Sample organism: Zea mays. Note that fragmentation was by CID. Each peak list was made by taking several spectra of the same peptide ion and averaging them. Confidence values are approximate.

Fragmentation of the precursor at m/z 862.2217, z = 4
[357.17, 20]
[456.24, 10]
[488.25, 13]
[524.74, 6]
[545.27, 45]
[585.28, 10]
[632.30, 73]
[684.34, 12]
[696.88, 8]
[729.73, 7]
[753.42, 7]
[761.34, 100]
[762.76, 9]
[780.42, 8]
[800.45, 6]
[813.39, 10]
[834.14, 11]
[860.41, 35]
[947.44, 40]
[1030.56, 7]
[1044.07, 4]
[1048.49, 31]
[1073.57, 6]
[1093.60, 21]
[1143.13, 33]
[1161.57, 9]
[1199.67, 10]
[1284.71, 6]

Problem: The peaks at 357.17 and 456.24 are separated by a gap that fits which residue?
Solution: For a gap of 99.07, the match is valine (V), with residue mass 99.07.

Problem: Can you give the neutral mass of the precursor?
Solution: By the relation M = (m/z − 1.00728) × 4, M is 3444.858 Da.

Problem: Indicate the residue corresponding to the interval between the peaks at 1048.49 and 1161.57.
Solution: Observed difference: 113.08. Matching residue: leucine or isoleucine (L/I). Residue mass: 113.08.

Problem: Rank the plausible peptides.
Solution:
1. NIEVEVEKPLGLALGQKPGGGVVITSVESGGNAAR	99%

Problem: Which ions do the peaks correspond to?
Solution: {"b3": 357.17, "b4": 456.24, "y5": 488.25, "y11^2": 524.74, "y6": 545.27, "b5": 585.28, "y7": 632.30, "b6": 684.34, "b13^2": 696.88, "b14^2": 753.42, "y8": 761.34, "b7": 813.39, "y9": 860.41, "y10": 947.44, "y32^3": 1030.56, "b21^2": 1044.07, "y11": 1048.49, "y33^3": 1073.57, "b22^2": 1093.60, "b23^2": 1143.13, "y12": 1161.57, "b24^2": 1199.67, "b26-18^2": 1284.71}

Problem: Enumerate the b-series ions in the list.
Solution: b3, b4, b5, b6, b7, b13, b14, b21, b22, b23 and b24.

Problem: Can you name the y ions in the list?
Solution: y5, y6, y7, y8, y9, y10, y11, y12, y32 and y33.